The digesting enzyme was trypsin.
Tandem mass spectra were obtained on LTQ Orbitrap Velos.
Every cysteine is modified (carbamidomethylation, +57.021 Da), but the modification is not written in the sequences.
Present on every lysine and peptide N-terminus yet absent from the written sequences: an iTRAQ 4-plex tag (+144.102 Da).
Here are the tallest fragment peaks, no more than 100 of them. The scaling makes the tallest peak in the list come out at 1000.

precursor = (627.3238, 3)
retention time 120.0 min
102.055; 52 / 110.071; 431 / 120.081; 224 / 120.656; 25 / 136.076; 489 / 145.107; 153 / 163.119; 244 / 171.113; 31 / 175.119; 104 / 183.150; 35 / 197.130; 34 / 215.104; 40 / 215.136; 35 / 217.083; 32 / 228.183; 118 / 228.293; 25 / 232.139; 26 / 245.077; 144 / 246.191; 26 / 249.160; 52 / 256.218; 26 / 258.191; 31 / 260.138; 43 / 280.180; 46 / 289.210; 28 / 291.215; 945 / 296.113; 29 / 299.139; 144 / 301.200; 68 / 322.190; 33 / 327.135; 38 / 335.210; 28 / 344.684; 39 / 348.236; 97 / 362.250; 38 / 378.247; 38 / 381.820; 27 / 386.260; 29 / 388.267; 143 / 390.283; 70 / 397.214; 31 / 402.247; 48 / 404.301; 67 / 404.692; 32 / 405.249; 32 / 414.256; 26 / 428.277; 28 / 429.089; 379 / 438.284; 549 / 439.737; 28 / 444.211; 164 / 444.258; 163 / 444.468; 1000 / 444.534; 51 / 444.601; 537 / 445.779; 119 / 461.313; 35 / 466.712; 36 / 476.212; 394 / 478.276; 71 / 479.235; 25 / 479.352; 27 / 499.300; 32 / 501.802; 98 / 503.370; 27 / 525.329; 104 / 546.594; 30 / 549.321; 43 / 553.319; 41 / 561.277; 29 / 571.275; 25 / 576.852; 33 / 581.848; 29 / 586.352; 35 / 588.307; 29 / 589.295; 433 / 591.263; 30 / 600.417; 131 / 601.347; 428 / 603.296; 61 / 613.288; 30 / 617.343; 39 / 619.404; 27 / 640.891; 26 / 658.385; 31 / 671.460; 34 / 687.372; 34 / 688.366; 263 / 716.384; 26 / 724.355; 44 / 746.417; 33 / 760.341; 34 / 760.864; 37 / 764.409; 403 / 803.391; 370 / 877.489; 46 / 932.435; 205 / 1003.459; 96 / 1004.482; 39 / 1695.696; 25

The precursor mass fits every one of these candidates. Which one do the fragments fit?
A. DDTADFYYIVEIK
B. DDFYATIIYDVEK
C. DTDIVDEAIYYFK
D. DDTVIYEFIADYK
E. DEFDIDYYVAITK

Choose C, DTDIVDEAIYYFK.

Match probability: 99%
Annotated peaks: 291.22 -> y1 | 438.28 -> y2 | 136.08 -> imm Y | 589.30 -> b4 | 601.35 -> y3 | 764.41 -> y4 | 476.21 -> b3 | 803.39 -> b6 | 688.37 -> b5 | 120.08 -> imm F | 932.44 -> b7 | 245.08 -> int DE | 299.14 -> int YY-CO | 102.06 -> imm E | 877.49 -> y5 | 260.14 -> b1 | 215.10 -> int VD | 327.14 -> int YY | 217.08 -> int TD | 232.14 -> a1